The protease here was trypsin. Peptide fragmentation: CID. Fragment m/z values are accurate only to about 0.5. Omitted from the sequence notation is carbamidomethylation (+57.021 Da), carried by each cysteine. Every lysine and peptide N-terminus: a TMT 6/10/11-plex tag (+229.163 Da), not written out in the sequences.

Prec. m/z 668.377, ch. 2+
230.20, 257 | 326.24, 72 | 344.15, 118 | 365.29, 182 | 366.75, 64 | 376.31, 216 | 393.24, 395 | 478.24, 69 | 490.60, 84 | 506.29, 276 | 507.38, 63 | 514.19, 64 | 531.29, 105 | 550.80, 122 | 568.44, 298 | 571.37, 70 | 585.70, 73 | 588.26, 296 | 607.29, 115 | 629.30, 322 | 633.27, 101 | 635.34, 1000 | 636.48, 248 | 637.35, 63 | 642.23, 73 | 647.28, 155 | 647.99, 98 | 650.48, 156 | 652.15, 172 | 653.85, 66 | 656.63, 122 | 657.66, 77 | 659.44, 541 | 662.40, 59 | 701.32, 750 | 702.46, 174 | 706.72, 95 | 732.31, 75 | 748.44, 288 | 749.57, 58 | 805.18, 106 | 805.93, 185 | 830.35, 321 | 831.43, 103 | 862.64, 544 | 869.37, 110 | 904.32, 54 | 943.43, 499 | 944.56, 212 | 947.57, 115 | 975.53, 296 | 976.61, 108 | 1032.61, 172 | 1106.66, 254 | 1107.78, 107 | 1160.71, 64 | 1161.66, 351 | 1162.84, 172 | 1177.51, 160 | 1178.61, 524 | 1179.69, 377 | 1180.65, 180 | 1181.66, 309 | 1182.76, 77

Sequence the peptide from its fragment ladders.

For precursor m/z 668.377 and charge 2+: neutral mass 1334.739 Da.

From a start of water plus a proton (19.018), the y ions read from the C-terminal end:
y? 531.29: +512.27 = a gap that this step does not resolve
y? 588.26: +56.97 = G
y? 701.32: +113.06 = L/I
y? 830.35: +129.03 = E
y? 943.43: +113.08 = L/I
From the last y ion up to MH+: 392.32 = Y with the terminal +229.16

b ladder from the N-terminus, baseline proton = 1.007:
b1 393.24: +392.23 = Y with the terminal +229.16
b2 506.29: +113.05 = L/I
b3 635.34: +129.05 = E
b4 748.44: +113.10 = L/I
b? 862.64: +114.20 = possibly N, or G + G
b? 975.53: +112.89 = L/I
b? 1032.61: +57.08 = G
b? 1161.66: +129.05 = E
Gap from the last b ion to MH+ - H2O: 156.08 = R

Across the two ladders, b 862.64 to the complement of y 531.29: 57.18 = G

The peptide that matches is YLELGGLGER, with a calculated mass of 1334.740 Da. Note that the steps do not separate L from I.

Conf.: firm, 99%
Assigned peaks: b3 at 635.34, y7 at 701.32, b6 at 862.64, prec-H2O^2 at 659.44, y9 at 943.43, b1 at 393.24, b9 at 1161.66, y8 at 830.35, y6 at 588.26, b7 at 975.53, b4 at 748.44, b2 at 506.29, b3 13C at 636.48, y9 13C at 944.56, a1 at 365.29, y7 13C at 702.46, b8 at 1032.61, b9 13C at 1162.84, y3-NH3 at 344.15, a3 at 607.29, a7 at 947.57, b7 13C at 976.61, y5 at 531.29, y8 13C at 831.43, y6-NH3 at 571.37, a2 at 478.24, y5-NH3 at 514.19, b2 13C at 507.38, b4 13C at 749.57